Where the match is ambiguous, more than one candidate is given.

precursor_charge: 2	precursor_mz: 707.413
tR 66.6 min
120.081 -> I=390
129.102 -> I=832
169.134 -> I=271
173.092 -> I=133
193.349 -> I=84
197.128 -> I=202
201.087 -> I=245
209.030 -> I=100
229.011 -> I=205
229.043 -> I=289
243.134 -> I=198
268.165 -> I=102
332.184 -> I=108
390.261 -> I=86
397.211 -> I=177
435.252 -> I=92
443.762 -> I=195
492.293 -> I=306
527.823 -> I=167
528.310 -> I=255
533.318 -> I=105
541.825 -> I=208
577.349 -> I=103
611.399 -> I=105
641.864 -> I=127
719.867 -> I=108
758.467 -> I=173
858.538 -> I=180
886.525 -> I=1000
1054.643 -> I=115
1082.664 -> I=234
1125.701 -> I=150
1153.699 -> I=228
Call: KRNVIFQPVAEL
Reliability: 0.99
Elemental formula: C65H108N18O17
Calculated monoisotopic mass: 1412.8140 Da
Cleavages seen: 7 of 11
From protein: ATP-dependent 6-phosphofructokinase, platelet type (PFKP, Q01813)
Location: 724-735
Neutral mass: 1412.811 Da
Stretches of unproven order: K1-I5
Peak assignments:
120.081 -> I=390 Imm-F
129.102 -> I=832 unassigned
169.134 -> I=271 internal PV-CO
173.092 -> I=133 internal AE-CO
193.349 -> I=84 unassigned
197.128 -> I=202 internal PV
201.087 -> I=245 internal AE
209.030 -> I=100 unassigned
229.011 -> I=205 unassigned
229.043 -> I=289 unassigned
243.134 -> I=198 y(2)-H2O
268.165 -> I=102 internal PVA
332.184 -> I=108 y(3)
390.261 -> I=86 unassigned
397.211 -> I=177 internal PVAE
435.252 -> I=92 b(7)-NH3(2+)
443.762 -> I=195 b(7)(2+)
492.293 -> I=306 b(8)(2+)
527.823 -> I=167 unassigned
528.310 -> I=255 y(5)
533.318 -> I=105 b(9)-NH3(2+)
541.825 -> I=208 b(9)(2+)
577.349 -> I=103 b(10)(2+)
611.399 -> I=105 b(5)
641.864 -> I=127 b(11)(2+)
719.867 -> I=108 unassigned
758.467 -> I=173 b(6)
858.538 -> I=180 unassigned
886.525 -> I=1000 b(7)
1054.643 -> I=115 unassigned
1082.664 -> I=234 b(9)
1125.701 -> I=150 unassigned
1153.699 -> I=228 b(10)

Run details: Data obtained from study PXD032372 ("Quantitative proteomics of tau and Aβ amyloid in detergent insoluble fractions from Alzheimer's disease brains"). Sample from Homo sapiens. The sample: material: frontal cortex; clinical group: Alzheimer's disease. Cleavage enzyme: Lys-N. The spectra come from Orbitrap Eclipse, and fragmentation was by HCD.